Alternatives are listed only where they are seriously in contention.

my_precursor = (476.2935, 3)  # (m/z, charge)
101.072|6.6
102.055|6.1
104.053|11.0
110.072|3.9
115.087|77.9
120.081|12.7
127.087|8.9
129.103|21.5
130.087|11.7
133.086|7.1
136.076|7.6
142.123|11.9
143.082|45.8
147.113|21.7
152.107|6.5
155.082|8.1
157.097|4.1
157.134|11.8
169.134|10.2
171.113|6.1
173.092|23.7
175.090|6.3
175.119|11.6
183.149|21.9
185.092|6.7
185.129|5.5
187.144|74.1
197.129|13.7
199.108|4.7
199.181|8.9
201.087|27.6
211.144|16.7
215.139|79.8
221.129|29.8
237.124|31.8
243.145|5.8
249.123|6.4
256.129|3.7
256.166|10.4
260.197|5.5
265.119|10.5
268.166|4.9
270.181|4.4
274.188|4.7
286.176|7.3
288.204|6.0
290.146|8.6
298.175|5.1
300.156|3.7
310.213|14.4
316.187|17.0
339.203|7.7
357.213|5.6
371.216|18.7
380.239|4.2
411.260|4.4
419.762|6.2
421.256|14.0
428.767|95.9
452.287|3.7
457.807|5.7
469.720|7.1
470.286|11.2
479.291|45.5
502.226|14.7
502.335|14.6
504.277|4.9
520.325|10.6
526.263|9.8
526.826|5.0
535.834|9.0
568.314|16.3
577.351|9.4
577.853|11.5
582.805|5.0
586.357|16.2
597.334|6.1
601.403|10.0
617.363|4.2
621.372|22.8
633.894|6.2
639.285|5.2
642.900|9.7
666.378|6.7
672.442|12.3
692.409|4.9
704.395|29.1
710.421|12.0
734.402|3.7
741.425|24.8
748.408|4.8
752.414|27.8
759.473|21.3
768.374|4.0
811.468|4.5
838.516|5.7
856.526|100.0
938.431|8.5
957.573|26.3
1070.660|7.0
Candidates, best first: {"AALTLTPSAVNKIK": "confident, 99%"}
PTMs: none; Chemical formula: C64H115N17O19; Calculated mass: 1425.8555 Da; Error: +2.2 ppm; Explained intensity: 59%; Bonds covered: 11 of 13; From protein: Iron-sulfur cluster assembly 1 homolog, mitochondrial (ISCA1, Q9BUE6); Protein positions: 23-36; Order not fixed by the main ion series: N11-K12
Fragment matches:
147.113	y_1
260.197	y_2
502.335	y_4
601.403	y_5
672.442	y_6
759.473	y_7
380.239	y_7²⁺
856.526	y_8
428.767	y_8²⁺
957.573	y_9
479.291	y_9²⁺
1070.660	y_10
535.834	y_10²⁺
586.357	y_11²⁺
642.900	y_12²⁺
143.082	b_2
256.166	b_3
357.213	b_4
129.103	y_1-H2O
130.087	y_1-NH3
838.516	y_8-H2O
419.762	y_8-H2O²⁺
526.826	y_10-H2O²⁺
577.351	y_11-H2O²⁺
633.894	y_12-H2O²⁺
339.203	b_4-H2O
452.287	b_5-H2O
115.087	a_2
470.286	p-H2O³⁺
157.097	int PS-CO
157.134	int AL-CO
171.113	int AV
185.092	int PS
185.129	int AL
187.144	int LT-CO
197.129	int LT-H2O
199.108	int TP
215.139	int LT
243.145	int NK
256.129	int PSA
268.166	int ALT-H2O
286.176	int ALT
298.175	int TLT-H2O
316.187	int TLT
597.334	int PSAVNK
577.853	y_11-H2O²⁺+i

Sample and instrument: Species sampled: Homo sapiens. Proteolysis: trypsin. The data were collected using HCD fragmentation.